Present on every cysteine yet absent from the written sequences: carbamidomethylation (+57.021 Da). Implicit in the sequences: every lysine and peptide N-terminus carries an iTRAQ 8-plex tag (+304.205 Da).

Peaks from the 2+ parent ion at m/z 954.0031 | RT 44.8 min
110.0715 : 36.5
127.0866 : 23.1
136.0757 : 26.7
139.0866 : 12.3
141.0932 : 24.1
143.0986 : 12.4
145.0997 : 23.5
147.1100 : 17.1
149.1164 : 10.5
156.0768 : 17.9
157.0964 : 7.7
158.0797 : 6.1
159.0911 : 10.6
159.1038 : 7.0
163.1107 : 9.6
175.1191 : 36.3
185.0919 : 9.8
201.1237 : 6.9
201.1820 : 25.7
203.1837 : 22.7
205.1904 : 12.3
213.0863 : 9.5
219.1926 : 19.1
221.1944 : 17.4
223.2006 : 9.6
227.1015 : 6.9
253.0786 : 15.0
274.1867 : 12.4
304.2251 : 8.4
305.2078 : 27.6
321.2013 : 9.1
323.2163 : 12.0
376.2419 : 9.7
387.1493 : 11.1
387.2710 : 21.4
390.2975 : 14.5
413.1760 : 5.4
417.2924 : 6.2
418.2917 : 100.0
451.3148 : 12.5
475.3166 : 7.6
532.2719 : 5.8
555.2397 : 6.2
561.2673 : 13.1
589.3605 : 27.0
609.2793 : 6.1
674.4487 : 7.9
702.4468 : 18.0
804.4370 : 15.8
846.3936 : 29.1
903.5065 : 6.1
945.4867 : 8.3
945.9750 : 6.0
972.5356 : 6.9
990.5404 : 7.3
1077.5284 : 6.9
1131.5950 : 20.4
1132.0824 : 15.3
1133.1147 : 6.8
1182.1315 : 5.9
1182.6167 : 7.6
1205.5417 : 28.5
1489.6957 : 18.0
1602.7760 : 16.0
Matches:
1. IGNLPFDANEEEVR - highly likely, 90%
Theoretical neutral mass: 1905.9739 Da
Error: +9.3 ppm
Backbone bonds with an ion: 8 of 13
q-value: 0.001
From protein: RNA-binding protein 34 (C7M84_008131, A0A423TAI8)
Species: Penaeus vannamei
Specificity: one end was not made by the enzyme
Order taken from the database: P5-D7, A8-E10
Annotation:
| m/z | ion |
|---|---|
| 175.1191 | y1 |
| 274.1867 | y2 |
| 390.2975 | a1 |
| 418.2917 | b1 |
| 475.3166 | b2 |
| 532.2719 | y4 |
| 589.3605 | b3 |
| 674.4487 | a4 |
| 702.4468 | b4 |
| 846.3936 | y7 |
| 945.4867 | parent-17^2 |
| 1205.5417 | y10 |
| 1489.6957 | y13 |

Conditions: Source species: Penaeus vannamei. Sample conditions: material: hepatopancreas; treatment: white spot syndrome virus infection; time: 12 h post infection. The protease used was trypsin. Mass spectrometer used: Q Exactive HF.